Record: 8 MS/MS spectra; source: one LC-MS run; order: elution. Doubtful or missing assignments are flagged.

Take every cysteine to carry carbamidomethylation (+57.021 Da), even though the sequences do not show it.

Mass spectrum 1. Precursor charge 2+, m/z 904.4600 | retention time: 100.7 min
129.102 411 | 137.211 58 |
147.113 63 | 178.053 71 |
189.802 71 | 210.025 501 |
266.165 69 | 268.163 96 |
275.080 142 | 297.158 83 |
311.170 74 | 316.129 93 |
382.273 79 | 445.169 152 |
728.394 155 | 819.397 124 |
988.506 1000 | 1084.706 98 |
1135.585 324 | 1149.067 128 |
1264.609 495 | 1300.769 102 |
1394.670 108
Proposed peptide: KVWEEFPYGPDQLAK as its M+1 isotope
Conf.: 0.90
Modified residues: none
Formula: C86H123N19O24
Intensity explained: 63%
Protein match: Insulin-degrading enzyme (CELE_F44E7.4, O16249)
Position in protein: 308-322
Ions assigned: 988.506 (y(9)), 1264.609 (y(11)), 129.102 (y(1)-H2O), 1135.585 (y(10)), 728.394 (y(7)), 445.169 (int(WEE)), 819.397 (b(6)), 316.129 (int(WE)), 147.113 (y(1))

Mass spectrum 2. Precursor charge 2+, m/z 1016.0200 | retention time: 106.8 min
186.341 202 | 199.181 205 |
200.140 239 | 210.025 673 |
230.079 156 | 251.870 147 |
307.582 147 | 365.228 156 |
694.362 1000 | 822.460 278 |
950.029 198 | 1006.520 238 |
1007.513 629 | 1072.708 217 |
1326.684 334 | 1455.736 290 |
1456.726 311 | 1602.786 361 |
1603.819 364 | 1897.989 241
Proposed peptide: EVAKFEEEFVKPQFFR as its M+1 isotope
Conf.: 0.90
Modified residues: none
Formula: C97H140N22O26
Intensity explained: 39%
Protein match: Cytoplasmic aconitate hydratase (aco-1, Q23500)
Position in protein: 593-608
Ions assigned: 694.362 (y(5)), 1602.786 (y(12)), 1326.684 (y(10)), 1455.736 (y(11)), 822.460 (y(6)), 1006.520 (precursor-H2O++)

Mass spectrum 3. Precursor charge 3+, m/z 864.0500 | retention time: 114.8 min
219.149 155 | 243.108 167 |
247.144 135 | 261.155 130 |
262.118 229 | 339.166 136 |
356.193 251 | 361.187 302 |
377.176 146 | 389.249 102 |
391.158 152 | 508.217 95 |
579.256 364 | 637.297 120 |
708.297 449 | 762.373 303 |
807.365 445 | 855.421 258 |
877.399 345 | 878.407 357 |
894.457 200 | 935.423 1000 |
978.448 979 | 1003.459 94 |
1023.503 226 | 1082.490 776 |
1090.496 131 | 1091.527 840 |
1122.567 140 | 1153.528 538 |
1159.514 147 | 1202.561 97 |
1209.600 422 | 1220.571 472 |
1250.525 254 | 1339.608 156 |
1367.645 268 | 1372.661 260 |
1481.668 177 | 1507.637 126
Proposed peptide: VIRDQSSCGSCWAFGAVEAMSDR as its M+1 isotope
Conf.: 0.99
Modified residues: only the fixed ones
Formula: C106H165N33O37S3
Intensity explained: 41%
Protein match: Cathepsin B-like cysteine proteinase 6 (cpr-6, P43510)
Position in protein: 123-145
Ions assigned: 935.423 (y(9)), 1082.490 (y(10)), 1153.528 (y(11)), 708.297 (y(6)), 807.365 (y(7)), 579.256 (y(5)), 878.407 (y(8)), 1250.525 (b(11)), 1339.608 (y(12)), 377.176 (y(3)), 1090.496 (b(10)), 1507.637 (b(13)), 508.217 (y(4)), 1003.459 (b(9))

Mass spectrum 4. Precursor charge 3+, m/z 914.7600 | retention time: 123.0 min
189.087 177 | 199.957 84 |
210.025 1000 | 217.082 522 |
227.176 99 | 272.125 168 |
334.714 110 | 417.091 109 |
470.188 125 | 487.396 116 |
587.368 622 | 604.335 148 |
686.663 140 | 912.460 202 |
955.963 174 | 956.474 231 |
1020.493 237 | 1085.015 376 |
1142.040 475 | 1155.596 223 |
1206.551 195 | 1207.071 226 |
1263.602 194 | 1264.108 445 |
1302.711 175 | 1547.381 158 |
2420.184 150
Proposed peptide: SELENEESLLEESSAKEEEYLQR as its M+1 isotope
Conf.: 0.90
Modified residues: none
Formula: C114H181N29O49
Intensity explained: 34%
Protein match: Protein bicaudal D homolog (bicd-1, V6CJ04)
Position in protein: 82-104
Ions assigned: 217.082 (b(2)), 1142.040 (y(19)++), 1085.015 (y(18)++), 1020.493 (y(17)++), 912.460 (y(15)++), 1206.551 (y(20)++), 189.087 (a(2)), 955.963 (y(16)++)

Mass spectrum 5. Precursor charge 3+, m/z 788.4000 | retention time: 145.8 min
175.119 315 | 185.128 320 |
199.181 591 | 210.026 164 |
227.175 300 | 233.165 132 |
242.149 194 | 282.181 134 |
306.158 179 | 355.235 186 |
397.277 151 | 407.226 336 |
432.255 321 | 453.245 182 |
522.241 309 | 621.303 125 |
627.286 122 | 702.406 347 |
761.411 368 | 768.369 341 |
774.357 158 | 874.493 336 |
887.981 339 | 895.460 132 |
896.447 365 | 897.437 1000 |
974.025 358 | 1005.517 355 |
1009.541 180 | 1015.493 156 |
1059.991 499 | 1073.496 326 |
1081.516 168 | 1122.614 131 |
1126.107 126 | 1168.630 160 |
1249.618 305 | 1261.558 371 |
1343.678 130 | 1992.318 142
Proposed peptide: IIQVDPSEHNLTQLFMAYSR as its M+1 isotope
Conf.: 0.90
Modified residues: none
Formula: C105H164N28O32S
Intensity explained: 32%
Protein match: N-terminal acetyltransferase B complex subunit NAA25 homolog (cra-1, Q21986)
Position in protein: 104-123
Ions assigned: 897.437 (y(15)++), 199.181 (a(2)), 1059.991 (y(18)-NH3++), 175.119 (y(1)), 227.175 (b(2)), 355.235 (b(3)), 774.357 (y(6)), 1015.493 (y(8)), 1343.678 (y(11)), 627.286 (y(5))

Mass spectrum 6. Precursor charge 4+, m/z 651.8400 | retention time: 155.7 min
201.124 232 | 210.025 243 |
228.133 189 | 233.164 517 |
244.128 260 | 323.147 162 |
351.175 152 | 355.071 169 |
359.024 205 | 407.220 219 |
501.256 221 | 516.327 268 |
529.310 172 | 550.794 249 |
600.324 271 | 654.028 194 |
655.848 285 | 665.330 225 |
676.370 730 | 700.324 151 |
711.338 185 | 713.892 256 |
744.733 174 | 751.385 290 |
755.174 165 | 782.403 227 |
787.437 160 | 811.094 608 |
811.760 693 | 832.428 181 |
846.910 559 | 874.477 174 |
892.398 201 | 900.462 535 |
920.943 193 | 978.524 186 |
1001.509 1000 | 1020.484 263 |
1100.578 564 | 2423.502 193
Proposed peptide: TAAEGDVKEYIVQVVTSHFGLSPR as its M+1 isotope
Conf.: 0.90
Modified residues: none
Formula: C116H183N31O37
Intensity explained: 50%
Protein match: Dynein heavy chain, cytoplasmic (dhc-1, Q19020)
Position in protein: 17-40
Ions assigned: 1001.509 (y(9)), 676.370 (y(6)), 811.094 (y(22)+++), 1100.578 (y(10)), 900.462 (y(8)), 655.848 (y(12)-NH3++), 600.324 (y(11)++), 244.128 (b(3)), 713.892 (y(13)++), 550.794 (y(10)++), 201.124 (int(VT)), 501.256 (y(9)++), 407.220 (y(7)++), 654.028 (y(17)+++), 228.133 (y(4)-NH3++), 529.310 (y(5))

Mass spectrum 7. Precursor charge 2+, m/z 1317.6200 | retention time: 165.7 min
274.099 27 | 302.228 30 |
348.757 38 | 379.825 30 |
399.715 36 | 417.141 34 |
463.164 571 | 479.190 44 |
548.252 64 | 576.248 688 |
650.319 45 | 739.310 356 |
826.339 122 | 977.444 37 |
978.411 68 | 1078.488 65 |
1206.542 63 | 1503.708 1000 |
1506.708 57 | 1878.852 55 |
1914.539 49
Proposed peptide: CYVGLYSTSVPSLQTGAEQLCDGK as its M+1 isotope
Conf.: 0.60
Ions assigned: 1503.708 (y(14)), 1078.488 (y(10)), 1206.542 (y(11)), 479.190 (y(4)), 977.444 (y(9))

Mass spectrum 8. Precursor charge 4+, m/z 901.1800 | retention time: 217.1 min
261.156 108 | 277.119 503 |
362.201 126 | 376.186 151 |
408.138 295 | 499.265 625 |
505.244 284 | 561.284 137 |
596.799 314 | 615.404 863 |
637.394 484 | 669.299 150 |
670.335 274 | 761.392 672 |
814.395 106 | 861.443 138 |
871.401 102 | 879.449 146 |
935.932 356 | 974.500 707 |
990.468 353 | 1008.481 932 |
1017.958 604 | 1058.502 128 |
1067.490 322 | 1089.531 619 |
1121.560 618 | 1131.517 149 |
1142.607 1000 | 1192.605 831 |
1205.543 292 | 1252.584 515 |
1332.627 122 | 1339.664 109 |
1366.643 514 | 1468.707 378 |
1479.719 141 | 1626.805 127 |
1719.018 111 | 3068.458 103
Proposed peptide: ELMTHGPLEIAFEVYEDFLNYDGGVYVHTGGK as its M+1 isotope
Conf.: 0.98
Modified residues: none
Formula: C165H238N38O51S
Intensity explained: 69%
Protein match: Cathepsin B-like cysteine proteinase 6 (cpr-6, P43510)
Position in protein: 269-300
Ions assigned: 1008.481 (b(9)), 1192.605 (b(11)), 974.500 (y(10)), 761.392 (y(7)), 499.265 (y(5)), 1089.531 (y(11)), 1121.560 (b(10)), 1252.584 (y(12)), 1366.643 (y(13)), 277.119 (int(FE)), 1468.707 (b(13)), 935.932 (y(17)++), 990.468 (b(9)-H2O), 596.799 (b(11)++), 408.138 (int(YED)), 670.335 (b(12)++), 376.186 (int(FEV)), 669.299 (b(6)), 1131.517 (y(20)++), 879.449 (b(8)), 1479.719 (y(14)), 561.284 (b(10)++), 1626.805 (y(15)), 362.201 (y(4)), 1339.664 (b(12)), 261.156 (y(3)), 871.401 (y(16)++)

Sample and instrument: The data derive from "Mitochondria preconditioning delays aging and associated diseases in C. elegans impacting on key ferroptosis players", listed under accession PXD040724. The origin of the sample is Caenorhabditis elegans. Sample conditions: material: whole worms; extract: tryptic digest of worm lysate. Proteolysis: trypsin. Acquired on Q Exactive.